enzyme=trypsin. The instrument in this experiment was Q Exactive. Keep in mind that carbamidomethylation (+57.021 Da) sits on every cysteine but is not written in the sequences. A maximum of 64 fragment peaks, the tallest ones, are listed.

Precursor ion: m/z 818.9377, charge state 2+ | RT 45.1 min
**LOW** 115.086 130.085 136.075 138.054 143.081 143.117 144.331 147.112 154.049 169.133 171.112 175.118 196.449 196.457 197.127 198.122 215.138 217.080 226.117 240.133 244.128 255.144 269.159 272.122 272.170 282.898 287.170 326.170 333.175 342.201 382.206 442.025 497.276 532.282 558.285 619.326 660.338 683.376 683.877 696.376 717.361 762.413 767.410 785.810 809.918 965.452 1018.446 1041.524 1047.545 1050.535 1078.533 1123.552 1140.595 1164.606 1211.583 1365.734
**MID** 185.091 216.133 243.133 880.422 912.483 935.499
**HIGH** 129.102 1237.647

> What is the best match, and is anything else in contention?
[Acetyl]-AASKPVEPQSGTGLPR, very strong

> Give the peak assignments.
175.12 y1, 272.17 y2, 912.48 y9, 1041.52 y10, 1140.60 y11, 1237.65 y12, 619.33 y12^2, 1365.73 y13, 683.38 y13^2, 762.41 y15^2, 185.09 b2, 272.12 b3, 255.14 y2-NH3, 382.21 b4-H2O, 244.13 a3, 143.12 int GL-CO, 169.13 int PV-CO, 171.11 int GL, 197.13 int PV, 198.12 int PQ-CO, 216.13 int SK, 226.12 int PQ, 269.16 int ASK-H2O, 287.17 int ASK, 326.17 int PVE, 683.88 y13^2 isotope